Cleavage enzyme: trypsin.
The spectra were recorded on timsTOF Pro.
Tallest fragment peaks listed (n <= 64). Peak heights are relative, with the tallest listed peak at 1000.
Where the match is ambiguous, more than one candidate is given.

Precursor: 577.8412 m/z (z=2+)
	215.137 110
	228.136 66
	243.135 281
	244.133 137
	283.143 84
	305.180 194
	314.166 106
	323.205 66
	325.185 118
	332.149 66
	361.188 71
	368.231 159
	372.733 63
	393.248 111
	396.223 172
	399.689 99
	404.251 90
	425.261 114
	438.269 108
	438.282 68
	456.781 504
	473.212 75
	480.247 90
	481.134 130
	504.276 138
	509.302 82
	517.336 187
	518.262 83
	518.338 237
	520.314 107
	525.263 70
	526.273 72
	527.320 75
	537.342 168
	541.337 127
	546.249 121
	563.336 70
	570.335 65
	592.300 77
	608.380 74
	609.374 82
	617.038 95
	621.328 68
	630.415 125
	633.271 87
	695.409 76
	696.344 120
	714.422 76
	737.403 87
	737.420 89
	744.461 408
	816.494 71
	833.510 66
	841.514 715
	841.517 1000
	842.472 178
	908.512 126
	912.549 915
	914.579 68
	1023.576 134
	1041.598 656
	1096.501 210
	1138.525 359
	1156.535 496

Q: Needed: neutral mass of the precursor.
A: From (m/z − 1.00728) × 2 we get 1153.668 Da.

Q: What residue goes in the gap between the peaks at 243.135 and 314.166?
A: That is a gap of 71.031, so it matches alanine (A) (residue mass 71.037).

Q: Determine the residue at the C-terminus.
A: Lysine, symbol K.

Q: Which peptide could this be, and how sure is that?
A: IEAPNLIVTGK
Match probability: 99%

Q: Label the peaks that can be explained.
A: 215.137 -> a2, 228.136 -> int. NL, 243.135 -> b2, 305.180 -> y3, 314.166 -> b3, 325.185 -> int. PNL, 372.733 -> y7++, 396.223 -> int. APNL, 404.251 -> y4, 438.269 -> int. PNLI, 456.781 -> y9++, 517.336 -> y5, 525.263 -> b5, 537.342 -> int. PNLIV, 621.328 -> b6-NH3, 630.415 -> y6, 744.461 -> y7, 841.514 -> y8, 912.549 -> y9, 1023.576 -> y10-H2O, 1041.598 -> y10